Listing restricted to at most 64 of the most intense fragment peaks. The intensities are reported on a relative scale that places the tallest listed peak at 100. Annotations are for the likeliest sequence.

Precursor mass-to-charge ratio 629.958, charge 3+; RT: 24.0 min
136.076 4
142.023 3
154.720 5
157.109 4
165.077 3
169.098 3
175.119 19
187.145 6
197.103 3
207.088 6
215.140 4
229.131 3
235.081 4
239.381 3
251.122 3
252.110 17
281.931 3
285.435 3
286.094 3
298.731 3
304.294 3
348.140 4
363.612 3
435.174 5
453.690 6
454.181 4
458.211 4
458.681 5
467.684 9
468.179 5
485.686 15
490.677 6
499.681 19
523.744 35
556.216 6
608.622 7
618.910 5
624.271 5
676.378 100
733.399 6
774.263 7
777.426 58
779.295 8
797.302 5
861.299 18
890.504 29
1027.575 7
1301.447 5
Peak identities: 676.378 y6; 777.426 y7; 890.504 y8; 175.119 y1; 499.681 b8²⁺; 861.299 b7; 252.110 b2; 1027.575 y9; 774.263 b6; 556.216 b9²⁺; 490.677 b8-H2O²⁺; 187.145 int(LT-CO); 136.076 imm Y; 348.140 b3-H2O; 157.109 y1-H2O; 215.140 int(LT); 235.081 b2-NH3; 229.131 y2-NH3; 169.098 int(PA)
Match: HNNC(pam)M(diox)ASHLTPAVYAR
Estimated confidence: 40%
Not ruled out: none in contention
Measured neutral mass: 1886.852 Da

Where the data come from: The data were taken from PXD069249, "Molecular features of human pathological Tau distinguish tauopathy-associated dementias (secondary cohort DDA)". The sample comes from Homo sapiens. Proteins were cut into peptides with trypsin. The instrument was Q Exactive HF, and the fragmentation method was HCD.